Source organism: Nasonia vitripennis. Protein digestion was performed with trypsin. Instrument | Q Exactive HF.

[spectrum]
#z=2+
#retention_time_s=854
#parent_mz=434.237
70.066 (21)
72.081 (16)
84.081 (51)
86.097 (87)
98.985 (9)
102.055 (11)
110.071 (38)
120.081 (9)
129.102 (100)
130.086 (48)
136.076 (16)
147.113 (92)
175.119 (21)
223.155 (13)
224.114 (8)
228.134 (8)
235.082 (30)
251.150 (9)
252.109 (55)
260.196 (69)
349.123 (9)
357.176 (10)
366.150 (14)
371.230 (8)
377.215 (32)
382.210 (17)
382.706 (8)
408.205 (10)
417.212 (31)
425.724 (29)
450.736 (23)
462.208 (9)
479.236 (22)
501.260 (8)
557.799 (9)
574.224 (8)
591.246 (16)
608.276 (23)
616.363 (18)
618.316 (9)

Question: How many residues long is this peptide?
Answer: The peptide has 7 residues.

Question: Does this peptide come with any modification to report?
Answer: The answer is no.

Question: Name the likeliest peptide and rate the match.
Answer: NHNIEIK
P(correct): 0.99
Alternative assignments: none close

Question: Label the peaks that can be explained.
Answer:
147.113 → y(1)
260.196 → y(2)
616.363 → y(5)
377.215 → y(6)^2
252.109 → b(2)
366.150 → b(3)
479.236 → b(4)
608.276 → b(5)
129.102 → y(1)-18
130.086 → y(1)-17
371.230 → y(3)-18
235.082 → b(2)-17
349.123 → b(3)-17
462.208 → b(4)-17
591.246 → b(5)-17
224.114 → a(2)
425.724 → parent-17^2
228.134 → NI internal
357.176 → NIE internal
84.081 → K-17 immonium
86.097 → L/I immonium
102.055 → E immonium
110.071 → H immonium

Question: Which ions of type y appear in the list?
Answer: y1, y2, y5 and y6.

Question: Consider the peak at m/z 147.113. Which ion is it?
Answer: At m/z 147.113 the ion is y(1), which denotes the last residue (K), charge 1+.

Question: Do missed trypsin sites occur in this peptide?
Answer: None.